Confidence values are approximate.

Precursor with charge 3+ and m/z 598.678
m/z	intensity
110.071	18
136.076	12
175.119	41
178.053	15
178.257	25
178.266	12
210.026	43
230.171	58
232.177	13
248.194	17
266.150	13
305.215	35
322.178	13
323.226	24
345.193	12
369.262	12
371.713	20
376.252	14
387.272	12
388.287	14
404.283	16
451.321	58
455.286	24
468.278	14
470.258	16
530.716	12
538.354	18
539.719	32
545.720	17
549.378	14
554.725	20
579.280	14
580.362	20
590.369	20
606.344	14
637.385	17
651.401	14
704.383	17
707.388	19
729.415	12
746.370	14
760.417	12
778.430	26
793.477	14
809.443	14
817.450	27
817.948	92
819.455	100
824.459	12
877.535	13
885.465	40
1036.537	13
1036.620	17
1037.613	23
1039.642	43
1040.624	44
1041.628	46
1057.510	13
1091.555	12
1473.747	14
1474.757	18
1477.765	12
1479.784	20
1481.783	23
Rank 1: [TMTpro]-K[TMTpro]GDMTHELVR (prob. 99%)
Theoretical neutral mass: 1793.0115 Da; Explained intensity: 14%; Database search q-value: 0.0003; Source protein: Tensin-1 (Tns1, E9Q0S6); Location: 1669-1678; Taxon: Mus musculus; Residues whose order the peaks leave open: G2-D3, M4-E7, L8-V9
Labelled peaks:
110.07  H immonium
175.12  y1
305.22  cleaved tag
369.26  b1(2+)
387.27  y3
455.29  b3(2+)
704.38  b7(2+)
885.47  y7
1057.51  y9

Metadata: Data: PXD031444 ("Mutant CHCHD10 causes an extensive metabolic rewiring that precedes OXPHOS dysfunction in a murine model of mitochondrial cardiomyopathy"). The biological material was derived from Mus musculus. Sample conditions: material: heart. Enzymatic digestion was performed using trypsin. Instrument and fragmentation method: Orbitrap Fusion Lumos, HCD.